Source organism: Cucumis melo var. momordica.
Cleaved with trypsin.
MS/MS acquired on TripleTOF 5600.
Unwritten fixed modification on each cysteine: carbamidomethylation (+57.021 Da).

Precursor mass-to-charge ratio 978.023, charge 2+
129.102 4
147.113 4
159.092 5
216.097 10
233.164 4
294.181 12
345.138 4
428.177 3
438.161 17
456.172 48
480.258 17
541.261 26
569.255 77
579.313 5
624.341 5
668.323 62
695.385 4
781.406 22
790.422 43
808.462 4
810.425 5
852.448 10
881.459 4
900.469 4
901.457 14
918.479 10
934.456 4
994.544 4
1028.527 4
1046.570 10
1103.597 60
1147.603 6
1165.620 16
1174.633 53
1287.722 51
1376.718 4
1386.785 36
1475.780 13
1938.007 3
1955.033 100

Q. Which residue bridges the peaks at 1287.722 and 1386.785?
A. Here the gap is 99.063, a match for valine (V) with its residue mass of 99.068.

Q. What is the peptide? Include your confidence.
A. (-17.03)-QESQIVLAGKQPNVWFK
ID confidence: 99%

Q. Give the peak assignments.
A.
129.102  y1-H2O
147.113  y1
159.092  imm. W
216.097  internal SQ
294.181  y2
345.138  internal ESQ
428.177  a4
438.161  b4-H2O
456.172  b4
480.258  y3
541.261  a5
569.255  b5
579.313  y10-NH3^2
668.323  b6
781.406  b7
790.422  y6
852.448  b8
901.457  y7-NH3
918.479  y7
1046.570  y8
1103.597  y9
1147.603  b11-H2O
1165.620  b11
1174.633  y10
1287.722  y11
1376.718  b13
1386.785  y12
1475.780  b14
1955.033  prec

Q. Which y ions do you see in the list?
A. y1, y2, y3, y6, y7, y8, y9, y10, y11 and y12.